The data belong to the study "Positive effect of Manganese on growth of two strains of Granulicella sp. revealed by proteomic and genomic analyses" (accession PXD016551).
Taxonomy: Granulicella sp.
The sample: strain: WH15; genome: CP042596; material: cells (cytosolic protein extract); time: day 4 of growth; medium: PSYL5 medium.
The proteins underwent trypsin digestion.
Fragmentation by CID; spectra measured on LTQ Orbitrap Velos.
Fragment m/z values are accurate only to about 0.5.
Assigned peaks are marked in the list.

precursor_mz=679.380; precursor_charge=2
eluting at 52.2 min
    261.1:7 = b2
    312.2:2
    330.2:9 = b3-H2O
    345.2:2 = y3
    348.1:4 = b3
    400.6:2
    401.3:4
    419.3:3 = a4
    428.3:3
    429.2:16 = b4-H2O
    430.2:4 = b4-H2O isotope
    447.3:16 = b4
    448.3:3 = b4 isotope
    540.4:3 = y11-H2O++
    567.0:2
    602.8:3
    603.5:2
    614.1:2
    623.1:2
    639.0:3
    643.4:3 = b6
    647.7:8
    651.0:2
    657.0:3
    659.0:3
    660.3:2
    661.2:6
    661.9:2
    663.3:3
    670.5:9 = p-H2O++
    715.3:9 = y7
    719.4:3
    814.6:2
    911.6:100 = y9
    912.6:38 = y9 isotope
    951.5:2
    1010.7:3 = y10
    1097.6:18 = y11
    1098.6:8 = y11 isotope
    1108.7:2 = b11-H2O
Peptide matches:
- IM[Oxidation]SVPVGEALIGR - 0.99
Mods: oxidation on M2 | Theoretical neutral mass: 1356.7435 Da | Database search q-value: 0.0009 | Protein: ATP synthase subunit alpha (atpA, A0A7W7Z9Q5) | Order not shown by the fragments: I1-M2, P5-V6, G7-L10, I11-R13